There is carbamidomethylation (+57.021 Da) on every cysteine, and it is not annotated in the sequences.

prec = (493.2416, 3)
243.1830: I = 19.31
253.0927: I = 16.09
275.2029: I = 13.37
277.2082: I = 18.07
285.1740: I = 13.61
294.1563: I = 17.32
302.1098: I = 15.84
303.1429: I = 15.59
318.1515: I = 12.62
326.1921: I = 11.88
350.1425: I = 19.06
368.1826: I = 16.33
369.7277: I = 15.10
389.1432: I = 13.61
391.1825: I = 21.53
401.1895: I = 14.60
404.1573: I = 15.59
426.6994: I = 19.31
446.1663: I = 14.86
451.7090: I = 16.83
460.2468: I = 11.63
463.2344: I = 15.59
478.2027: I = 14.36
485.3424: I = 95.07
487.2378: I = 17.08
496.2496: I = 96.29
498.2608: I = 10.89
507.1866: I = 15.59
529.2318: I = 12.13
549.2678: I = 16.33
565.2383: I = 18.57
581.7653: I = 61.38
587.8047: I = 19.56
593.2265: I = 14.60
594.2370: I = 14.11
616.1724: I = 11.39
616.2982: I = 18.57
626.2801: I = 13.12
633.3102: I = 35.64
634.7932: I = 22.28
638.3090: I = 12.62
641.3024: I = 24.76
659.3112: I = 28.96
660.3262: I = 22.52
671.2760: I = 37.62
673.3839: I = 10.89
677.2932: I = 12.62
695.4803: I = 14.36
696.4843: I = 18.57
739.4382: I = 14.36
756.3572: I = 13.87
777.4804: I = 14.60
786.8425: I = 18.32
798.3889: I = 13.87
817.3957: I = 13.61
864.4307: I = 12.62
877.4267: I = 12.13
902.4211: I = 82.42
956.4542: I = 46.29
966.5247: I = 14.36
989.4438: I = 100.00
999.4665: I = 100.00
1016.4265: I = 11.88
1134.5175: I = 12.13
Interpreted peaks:
496.2496: y4
659.3112: y5 +Y
902.4211: y7 +GW
451.7090: y7^2
989.4438: y8 +S
626.2801: y10^2 +DF
641.3024: y5-H2O
487.2378: precursor-H2O^3
350.1425: int. PDH
Match: LIDFSGWYPDHK
Probability: 90%
Formula: C71H96N16O19
Intensity explained: 26%
Bond coverage: 5 of 11
Protein match: Glycosyltransferase involved in cell wall bisynthesis (SAMN05444388_105266, A0A1M5P7M4)
Position in protein: 118-129
Organism: Flavobacterium johnsoniae
Measured neutral mass: 1476.703 Da
Order taken from the database: D3-F4, G6-W7, P9-K12

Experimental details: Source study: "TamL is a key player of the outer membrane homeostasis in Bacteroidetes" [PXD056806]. Derived from Flavobacterium johnsoniae. Sample details: medium: CYE medium. Digestion protease: trypsin. Spectrometer: timsTOF Pro.